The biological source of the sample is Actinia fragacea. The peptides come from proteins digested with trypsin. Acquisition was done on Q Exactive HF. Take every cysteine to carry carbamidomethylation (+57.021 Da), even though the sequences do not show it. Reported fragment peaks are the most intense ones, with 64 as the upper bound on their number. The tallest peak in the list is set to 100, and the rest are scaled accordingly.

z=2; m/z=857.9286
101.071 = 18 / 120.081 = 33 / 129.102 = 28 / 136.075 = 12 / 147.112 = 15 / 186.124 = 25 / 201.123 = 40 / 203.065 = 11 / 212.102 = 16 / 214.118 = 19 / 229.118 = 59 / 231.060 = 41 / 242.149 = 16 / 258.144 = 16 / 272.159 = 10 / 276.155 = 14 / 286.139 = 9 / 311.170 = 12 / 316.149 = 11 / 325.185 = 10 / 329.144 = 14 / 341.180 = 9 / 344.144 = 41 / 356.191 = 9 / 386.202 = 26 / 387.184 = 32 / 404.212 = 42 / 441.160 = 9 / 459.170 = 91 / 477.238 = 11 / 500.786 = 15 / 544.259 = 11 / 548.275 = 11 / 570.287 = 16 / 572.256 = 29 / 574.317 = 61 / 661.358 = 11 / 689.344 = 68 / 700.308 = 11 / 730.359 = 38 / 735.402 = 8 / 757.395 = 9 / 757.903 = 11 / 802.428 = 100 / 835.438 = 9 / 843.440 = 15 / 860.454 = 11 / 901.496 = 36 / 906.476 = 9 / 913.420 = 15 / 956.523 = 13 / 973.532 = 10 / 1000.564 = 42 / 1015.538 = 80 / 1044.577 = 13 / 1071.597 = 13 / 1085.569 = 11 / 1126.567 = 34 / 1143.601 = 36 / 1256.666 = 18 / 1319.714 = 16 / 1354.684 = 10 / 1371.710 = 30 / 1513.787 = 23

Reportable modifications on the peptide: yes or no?
No modification to report.

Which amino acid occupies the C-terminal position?
Lysine, written K.

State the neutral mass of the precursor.
Taking the proton mass 1.00728 off the m/z and then multiplying by 2 gives 1713.843 Da.

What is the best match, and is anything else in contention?
DDIDLQNVIDGIQEK
Confidence in the match: 0.99

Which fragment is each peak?
- 802.43: y(7)+
- 459.17: b(4)+
- 1015.54: y(9)+
- 689.34: y(6)+
- 574.32: y(5)+
- 229.12: int DI
- 404.21: y(3)+
- 344.14: b(3)+
- 231.06: b(2)+
- 201.12: int DI-CO
- 1143.60: y(10)+
- 901.50: y(8)+
- 1126.57: y(10)-NH3+
- 387.18: y(3)-NH3+
- 1371.71: y(12)+
- 572.26: b(5)+
- 129.10: y(1)-H2O+
- 386.20: y(3)-H2O+
- 186.12: int NV-CO
- 214.12: int NV
- 101.07: imm(Q)
- 258.14: y(2)-H2O+
- 242.15: int LQ
- 147.11: y(1)+
- 913.42: b(8)+
- 276.16: y(2)+
- 544.26: a(5)+
- 700.31: b(6)+
- 316.15: a(3)+
- 203.07: a(2)+
- 1354.68: y(12)-NH3+
- 441.16: b(4)-H2O+
- 286.14: int IDG
- 356.19: int LQN